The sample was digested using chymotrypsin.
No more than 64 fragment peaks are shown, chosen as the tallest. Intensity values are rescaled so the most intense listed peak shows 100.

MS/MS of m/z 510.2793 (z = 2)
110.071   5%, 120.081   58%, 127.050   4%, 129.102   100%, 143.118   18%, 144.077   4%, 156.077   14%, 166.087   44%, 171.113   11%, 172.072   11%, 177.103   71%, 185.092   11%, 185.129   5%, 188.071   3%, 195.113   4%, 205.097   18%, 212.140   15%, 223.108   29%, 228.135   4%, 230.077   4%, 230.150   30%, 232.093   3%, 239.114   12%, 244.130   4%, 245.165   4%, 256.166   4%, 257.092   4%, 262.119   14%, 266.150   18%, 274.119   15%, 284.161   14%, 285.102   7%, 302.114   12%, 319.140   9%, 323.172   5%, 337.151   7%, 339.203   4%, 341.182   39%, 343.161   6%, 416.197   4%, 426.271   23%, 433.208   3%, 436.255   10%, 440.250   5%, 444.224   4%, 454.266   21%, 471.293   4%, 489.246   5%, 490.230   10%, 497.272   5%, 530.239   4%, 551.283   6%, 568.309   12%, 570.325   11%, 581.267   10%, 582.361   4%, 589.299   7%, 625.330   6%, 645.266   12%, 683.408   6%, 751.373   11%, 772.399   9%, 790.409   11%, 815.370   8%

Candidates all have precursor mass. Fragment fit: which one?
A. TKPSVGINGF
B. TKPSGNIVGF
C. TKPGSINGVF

Option A, TKPSVGINGF.

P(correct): 0.99
Annotation: F immonium = 120.081 | y1 = 166.087 | int. PSVG = 341.182 | b2 = 230.150 | y2 = 223.108 | int. PSVGI = 454.266 | int. PSV-H2O = 266.150 | y2-H2O = 205.097 | b2-H2O = 212.140 | int. PSV = 284.161 | int. PSVGIN = 568.309 | b6 = 570.325 | y8 = 790.409 | y5-NH3 = 490.230 | y3-H2O = 319.140 | y8-H2O = 772.399 | y3 = 337.151 | y6-NH3 = 589.299 | b7 = 683.408 | int. SVG = 244.130 | y4-NH3 = 433.208